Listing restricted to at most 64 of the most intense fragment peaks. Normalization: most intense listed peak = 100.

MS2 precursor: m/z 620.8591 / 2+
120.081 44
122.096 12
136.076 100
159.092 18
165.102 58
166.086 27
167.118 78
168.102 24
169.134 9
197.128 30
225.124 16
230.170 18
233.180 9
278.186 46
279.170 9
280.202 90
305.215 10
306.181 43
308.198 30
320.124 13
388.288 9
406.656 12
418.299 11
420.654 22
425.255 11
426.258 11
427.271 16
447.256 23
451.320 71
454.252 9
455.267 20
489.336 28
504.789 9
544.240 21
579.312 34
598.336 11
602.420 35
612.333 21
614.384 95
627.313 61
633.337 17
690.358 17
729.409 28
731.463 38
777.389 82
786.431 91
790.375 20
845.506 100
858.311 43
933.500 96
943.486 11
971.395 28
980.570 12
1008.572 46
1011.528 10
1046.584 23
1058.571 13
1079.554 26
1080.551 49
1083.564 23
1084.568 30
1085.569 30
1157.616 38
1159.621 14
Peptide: [TMTpro]-LALENYIT
Probability correct: 95%
Also possible: -
Elemental formula: C51[13C]7H94N10[15N]2O17 | Calculated mass: 1239.7035 Da | Error: +0.1 ppm | Bond coverage: 6 of 7 | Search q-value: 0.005 | Protein: Amyloid-beta precursor protein (App, P12023) | Position in protein: 471-478 | Taxon: Mus musculus | Termini: one end was not made by the enzyme | Order taken from the database: I7-T8
Peak assignments:
120.081 44 unknown
122.096 12 unknown
136.076 100 imm(Y)
159.092 18 unknown
165.102 58 unknown
166.086 27 unknown
167.118 78 unknown
168.102 24 unknown
169.134 9 unknown
197.128 30 unknown
225.124 16 unknown
230.170 18 unknown
233.180 9 unknown
278.186 46 unknown
279.170 9 unknown
280.202 90 unknown
305.215 10 tag ion
306.181 43 unknown
308.198 30 unknown
320.124 13 unknown
388.288 9 unknown
406.656 12 unknown
418.299 11 b1
420.654 22 unknown
425.255 11 unknown
426.258 11 unknown
427.271 16 unknown
447.256 23 unknown
451.320 71 unknown
454.252 9 unknown
455.267 20 unknown
489.336 28 b2
504.789 9 unknown
544.240 21 unknown
579.312 34 unknown
598.336 11 unknown
602.420 35 b3
612.333 21 unknown
614.384 95 unknown
627.313 61 unknown
633.337 17 unknown
690.358 17 unknown
729.409 28 unknown
731.463 38 b4
777.389 82 unknown
786.431 91 unknown
790.375 20 unknown
845.506 100 b5
858.311 43 unknown
933.500 96 unknown
943.486 11 unknown
971.395 28 unknown
980.570 12 a6
1008.572 46 b6
1011.528 10 unknown
1046.584 23 unknown
1058.571 13 unknown
1079.554 26 unknown
1080.551 49 unknown
1083.564 23 unknown
1084.568 30 unknown
1085.569 30 unknown
1157.616 38 unknown
1159.621 14 unknown

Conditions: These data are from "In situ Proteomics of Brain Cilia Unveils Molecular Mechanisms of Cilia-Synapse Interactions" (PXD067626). Sample source (organism): Mus musculus. The sample: extract: streptavidin-enriched biotinylated proteins; fraction: fraction 5. The enzyme used for digestion was trypsin. Fragmentation by HCD.